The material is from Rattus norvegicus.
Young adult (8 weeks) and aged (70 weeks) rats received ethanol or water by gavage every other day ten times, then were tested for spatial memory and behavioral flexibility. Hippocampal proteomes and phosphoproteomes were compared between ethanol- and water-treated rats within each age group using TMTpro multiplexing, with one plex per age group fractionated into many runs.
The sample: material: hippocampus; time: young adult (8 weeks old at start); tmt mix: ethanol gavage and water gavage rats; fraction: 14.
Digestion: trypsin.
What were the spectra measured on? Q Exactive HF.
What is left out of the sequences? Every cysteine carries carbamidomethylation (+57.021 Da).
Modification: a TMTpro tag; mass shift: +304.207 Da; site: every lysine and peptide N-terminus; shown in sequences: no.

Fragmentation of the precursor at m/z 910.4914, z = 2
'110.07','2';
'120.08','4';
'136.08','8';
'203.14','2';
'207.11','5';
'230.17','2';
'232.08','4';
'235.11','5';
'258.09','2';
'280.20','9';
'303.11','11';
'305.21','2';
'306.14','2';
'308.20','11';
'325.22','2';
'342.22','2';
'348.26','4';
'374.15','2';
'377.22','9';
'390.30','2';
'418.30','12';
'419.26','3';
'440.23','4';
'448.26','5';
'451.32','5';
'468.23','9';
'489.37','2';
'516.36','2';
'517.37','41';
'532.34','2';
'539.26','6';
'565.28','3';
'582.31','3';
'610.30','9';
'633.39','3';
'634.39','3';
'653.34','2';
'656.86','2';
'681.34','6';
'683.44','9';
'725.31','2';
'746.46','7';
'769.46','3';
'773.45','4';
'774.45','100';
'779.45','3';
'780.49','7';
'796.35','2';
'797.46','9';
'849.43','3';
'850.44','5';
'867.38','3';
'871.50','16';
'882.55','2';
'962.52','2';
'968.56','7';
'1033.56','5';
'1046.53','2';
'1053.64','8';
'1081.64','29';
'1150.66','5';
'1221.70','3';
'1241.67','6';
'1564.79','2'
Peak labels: 136.08 imm(Y), 203.14 y2, 207.11 internal-AY-CO, 232.08 internal-CA, 235.11 internal-AY, 258.09 internal-PC, 303.11 internal-CAA, 305.21 intact tag, 306.14 internal-AAY, 308.20 internal-PPI, 374.15 internal-CAAA, 390.30 a1, 418.30 b1, 468.23 internal-CPPI, 489.37 a2, 517.37 b2, 539.26 internal-PPICA, 565.28 internal-PCPPI, 610.30 internal-PPICAA, 725.31 internal-PCPPIC, 746.46 a4, 774.45 b4, 871.50 b5, 968.56 b6, 1046.53 y10, 1053.64 a7, 1081.64 b7, 1241.67 b8
Proposed peptide: LVPCPPICAAAYAL (prob. 0.99)
Modifications: only the fixed ones
Formula: C77[13C]7H135N17[15N]2O21S2
Theoretical neutral mass: 1818.9697 Da
Intensity explained: 70%
Protein: Membrane-associated phosphatidylinositol transfer protein 1 (Pitpnm1, Q5U2N3)
Taxon: Rattus norvegicus
Measured neutral mass: 1818.968 Da
Peptide ends: one end was not made by the enzyme